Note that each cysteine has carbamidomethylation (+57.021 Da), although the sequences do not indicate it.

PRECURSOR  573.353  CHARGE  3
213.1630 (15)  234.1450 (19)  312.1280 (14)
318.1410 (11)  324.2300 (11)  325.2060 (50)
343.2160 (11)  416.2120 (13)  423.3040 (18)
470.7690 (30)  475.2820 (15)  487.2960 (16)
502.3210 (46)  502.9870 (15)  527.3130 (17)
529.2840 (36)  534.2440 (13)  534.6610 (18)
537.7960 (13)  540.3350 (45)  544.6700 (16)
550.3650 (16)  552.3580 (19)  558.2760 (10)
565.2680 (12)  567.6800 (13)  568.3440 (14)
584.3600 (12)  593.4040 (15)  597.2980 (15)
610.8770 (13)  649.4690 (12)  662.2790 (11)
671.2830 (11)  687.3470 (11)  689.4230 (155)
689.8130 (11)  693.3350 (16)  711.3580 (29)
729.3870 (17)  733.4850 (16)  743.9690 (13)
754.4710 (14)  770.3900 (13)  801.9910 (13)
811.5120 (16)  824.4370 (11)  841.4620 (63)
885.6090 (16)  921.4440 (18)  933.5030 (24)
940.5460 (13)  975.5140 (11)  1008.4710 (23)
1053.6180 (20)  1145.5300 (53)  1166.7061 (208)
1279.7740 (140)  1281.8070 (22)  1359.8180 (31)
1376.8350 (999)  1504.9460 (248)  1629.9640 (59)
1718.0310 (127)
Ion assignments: internal PII = 324.2300; y8²⁺ = 470.7690; y9²⁺ = 527.3130; y14³⁺ = 540.3350; b5 = 552.3580; precursor-NH3³⁺ = 567.6800; internal PIILVL = 649.4690; y6-NH3 = 711.3580; y13-H2O²⁺ = 743.9690; y7-NH3 = 824.4370; y7 = 841.4620; y8 = 940.5460; y9 = 1053.6180; y10 = 1166.7061; y11 = 1279.7740; y12-NH3 = 1359.8180; y12 = 1376.8350; y13 = 1504.9460
ID: VNKPIILVLNEGRPR
Confidence: 99%
Alternative assignments: none
Theoretical neutral mass: 1717.0363 Da
Bond coverage: 8 of 14
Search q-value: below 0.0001
Source protein: beta-glucosidase (SAMN05444388_101370, A0A1M5GE14)
Residues: 540-554
Taxon: Flavobacterium johnsoniae
Residues whose order the peaks leave open: L9-R15

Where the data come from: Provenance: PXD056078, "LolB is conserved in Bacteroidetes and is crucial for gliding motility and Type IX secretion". Organism: Flavobacterium johnsoniae. Digested with trypsin. Spectrometer: timsTOF Pro.